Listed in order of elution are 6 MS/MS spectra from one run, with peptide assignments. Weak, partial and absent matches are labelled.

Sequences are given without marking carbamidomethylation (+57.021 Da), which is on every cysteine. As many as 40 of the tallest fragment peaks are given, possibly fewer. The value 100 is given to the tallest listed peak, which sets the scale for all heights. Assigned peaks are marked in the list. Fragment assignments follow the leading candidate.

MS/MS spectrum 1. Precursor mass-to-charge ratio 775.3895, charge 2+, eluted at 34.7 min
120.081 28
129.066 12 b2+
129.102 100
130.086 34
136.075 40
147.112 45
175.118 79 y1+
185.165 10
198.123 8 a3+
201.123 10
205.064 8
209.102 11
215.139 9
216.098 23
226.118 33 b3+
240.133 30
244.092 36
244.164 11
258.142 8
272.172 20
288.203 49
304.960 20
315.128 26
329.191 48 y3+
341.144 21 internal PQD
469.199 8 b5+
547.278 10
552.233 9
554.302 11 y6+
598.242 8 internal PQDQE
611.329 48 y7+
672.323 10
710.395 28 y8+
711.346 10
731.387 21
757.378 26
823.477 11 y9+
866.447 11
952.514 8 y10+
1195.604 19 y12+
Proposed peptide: GAPQDQELVGPGAPGR as its M+1 isotope
Certainty: 99%
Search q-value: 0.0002

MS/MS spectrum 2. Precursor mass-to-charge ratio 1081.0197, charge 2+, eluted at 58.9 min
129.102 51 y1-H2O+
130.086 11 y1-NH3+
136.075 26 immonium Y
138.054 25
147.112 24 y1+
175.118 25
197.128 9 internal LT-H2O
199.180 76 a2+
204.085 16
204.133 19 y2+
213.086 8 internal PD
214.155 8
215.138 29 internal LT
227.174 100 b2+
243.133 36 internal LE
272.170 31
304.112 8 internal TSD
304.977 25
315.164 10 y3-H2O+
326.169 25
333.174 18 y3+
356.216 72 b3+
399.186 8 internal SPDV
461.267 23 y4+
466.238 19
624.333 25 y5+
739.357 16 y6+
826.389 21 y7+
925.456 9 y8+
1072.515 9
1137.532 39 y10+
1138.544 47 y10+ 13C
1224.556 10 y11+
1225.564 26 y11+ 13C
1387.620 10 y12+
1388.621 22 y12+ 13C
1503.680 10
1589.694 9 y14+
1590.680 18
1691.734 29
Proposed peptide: LLELTSDYSPDVSDYKEGK as its M+2 isotope
Certainty: 99%
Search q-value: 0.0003

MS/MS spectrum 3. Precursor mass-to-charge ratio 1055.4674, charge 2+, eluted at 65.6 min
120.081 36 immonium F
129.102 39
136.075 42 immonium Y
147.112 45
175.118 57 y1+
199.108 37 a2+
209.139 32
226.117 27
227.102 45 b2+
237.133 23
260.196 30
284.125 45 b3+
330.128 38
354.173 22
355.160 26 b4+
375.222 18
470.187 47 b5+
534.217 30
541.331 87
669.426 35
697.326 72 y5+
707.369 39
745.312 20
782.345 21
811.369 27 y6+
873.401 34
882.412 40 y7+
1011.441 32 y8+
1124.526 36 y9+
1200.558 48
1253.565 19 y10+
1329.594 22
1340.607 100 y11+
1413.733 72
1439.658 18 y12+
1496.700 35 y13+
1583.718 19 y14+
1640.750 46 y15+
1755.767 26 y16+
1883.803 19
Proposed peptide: PEGADGSGVSELEANPFYDR
Certainty: 99%
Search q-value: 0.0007
Specificity: one end was not made by the enzyme

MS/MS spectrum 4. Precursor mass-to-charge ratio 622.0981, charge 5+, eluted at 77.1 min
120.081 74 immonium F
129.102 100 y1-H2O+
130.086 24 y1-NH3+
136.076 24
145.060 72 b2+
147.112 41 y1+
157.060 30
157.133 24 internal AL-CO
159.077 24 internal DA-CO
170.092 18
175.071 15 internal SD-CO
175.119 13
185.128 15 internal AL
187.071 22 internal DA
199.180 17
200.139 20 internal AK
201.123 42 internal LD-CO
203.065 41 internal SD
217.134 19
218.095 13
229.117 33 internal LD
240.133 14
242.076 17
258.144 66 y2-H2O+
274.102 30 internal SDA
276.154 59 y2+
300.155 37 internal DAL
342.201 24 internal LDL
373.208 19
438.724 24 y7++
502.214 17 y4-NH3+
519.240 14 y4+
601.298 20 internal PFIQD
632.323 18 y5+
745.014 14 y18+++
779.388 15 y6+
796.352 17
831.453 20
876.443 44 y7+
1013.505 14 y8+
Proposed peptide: SGSDALDLIAKDEEEFNKEHPFIQDEK as its M+2 isotope
Certainty: 90%
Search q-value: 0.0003

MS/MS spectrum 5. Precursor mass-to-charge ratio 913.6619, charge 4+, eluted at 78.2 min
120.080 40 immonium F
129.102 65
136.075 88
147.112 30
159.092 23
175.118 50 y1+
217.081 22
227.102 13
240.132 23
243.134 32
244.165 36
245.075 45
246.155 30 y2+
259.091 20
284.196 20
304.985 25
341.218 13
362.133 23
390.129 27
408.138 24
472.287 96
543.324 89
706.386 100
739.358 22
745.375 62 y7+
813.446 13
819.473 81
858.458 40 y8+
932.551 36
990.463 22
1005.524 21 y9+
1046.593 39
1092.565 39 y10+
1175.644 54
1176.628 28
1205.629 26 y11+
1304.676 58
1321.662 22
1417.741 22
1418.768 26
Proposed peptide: ISEKPGASEDNEEEDEDEGLGVDLSFIGSHAFAR as its M+2 isotope
Certainty: 55%
Other possibilities: other [45%]

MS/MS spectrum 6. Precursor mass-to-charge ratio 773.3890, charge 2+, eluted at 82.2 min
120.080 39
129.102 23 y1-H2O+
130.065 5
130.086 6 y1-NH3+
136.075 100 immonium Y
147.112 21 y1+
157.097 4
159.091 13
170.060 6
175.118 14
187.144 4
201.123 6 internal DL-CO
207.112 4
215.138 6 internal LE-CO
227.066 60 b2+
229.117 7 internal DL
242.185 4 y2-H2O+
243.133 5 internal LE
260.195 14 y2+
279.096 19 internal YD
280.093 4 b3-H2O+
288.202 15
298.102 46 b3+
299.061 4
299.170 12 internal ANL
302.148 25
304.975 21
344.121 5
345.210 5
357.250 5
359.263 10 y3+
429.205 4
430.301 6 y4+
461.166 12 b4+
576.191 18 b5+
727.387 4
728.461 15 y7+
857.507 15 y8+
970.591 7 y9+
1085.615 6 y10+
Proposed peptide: EN[-17.0265]AYDLEANLAVLK
Certainty: 75%
Other possibilities: other [25%]

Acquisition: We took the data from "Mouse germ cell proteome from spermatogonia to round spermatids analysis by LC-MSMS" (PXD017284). Sampled organism(s): Mus musculus. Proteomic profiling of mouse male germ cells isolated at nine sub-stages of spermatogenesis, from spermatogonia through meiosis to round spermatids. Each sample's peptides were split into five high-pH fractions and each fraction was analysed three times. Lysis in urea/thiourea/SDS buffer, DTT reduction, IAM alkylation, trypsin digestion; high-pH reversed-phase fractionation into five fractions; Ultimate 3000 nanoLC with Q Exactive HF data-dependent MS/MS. Experimental condition: material: male germ cells; fraction: fraction 1. Protein cleavage by trypsin. Spectra were recorded on Q Exactive HF using HCD fragmentation.